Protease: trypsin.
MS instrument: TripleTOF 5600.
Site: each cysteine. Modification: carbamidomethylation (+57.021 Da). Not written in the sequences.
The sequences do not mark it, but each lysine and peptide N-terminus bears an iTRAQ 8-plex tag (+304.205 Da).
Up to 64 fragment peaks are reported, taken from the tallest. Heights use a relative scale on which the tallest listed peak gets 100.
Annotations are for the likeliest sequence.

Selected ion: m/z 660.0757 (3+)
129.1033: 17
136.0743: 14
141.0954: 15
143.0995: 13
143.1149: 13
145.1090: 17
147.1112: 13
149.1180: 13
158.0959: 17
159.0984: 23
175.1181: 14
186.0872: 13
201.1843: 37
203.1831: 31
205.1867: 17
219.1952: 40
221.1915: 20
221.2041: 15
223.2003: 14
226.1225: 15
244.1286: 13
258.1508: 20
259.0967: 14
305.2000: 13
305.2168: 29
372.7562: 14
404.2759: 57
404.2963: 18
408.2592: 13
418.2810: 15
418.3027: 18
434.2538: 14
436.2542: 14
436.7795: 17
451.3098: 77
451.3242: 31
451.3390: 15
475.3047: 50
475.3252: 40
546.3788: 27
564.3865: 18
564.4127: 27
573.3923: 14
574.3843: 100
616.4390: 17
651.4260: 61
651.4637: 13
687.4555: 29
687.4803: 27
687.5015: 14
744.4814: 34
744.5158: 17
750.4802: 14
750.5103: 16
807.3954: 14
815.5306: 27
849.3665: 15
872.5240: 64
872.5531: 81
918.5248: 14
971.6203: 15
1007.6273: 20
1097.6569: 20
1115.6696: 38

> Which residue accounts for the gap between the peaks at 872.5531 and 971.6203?
A gap of 99.0672 fits valine (V), residue mass 99.0684.

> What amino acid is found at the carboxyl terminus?
K = lysine.

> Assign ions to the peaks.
{"451.3242": "y1", "564.4127": "y2", "651.4260": "y3", "750.5103": "y4", "1007.6273": "y7", "404.2759": "b1", "475.3252": "b2", "574.3843": "b3", "687.4803": "b4", "744.4814": "b5", "815.5306": "b6", "872.5531": "b7", "971.6203": "b8", "1115.6696": "b10", "1097.6569": "b10-18", "186.0872": "internal-GAG", "244.1286": "internal-GVS"}

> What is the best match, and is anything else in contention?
{"VAVIGAGVSGLVSLK": "90%"}

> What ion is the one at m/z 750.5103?
That's y4 at m/z 750.5103, in other words the last 4 residues (VSLK), charge 1+.

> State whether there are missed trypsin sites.
The peptide contains none.

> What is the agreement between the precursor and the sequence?
The calculated value is m/z 660.0889, and the resulting error is -19.9 ppm.

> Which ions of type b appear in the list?
b1, b2, b3, b4, b5, b6, b7, b8 and b10.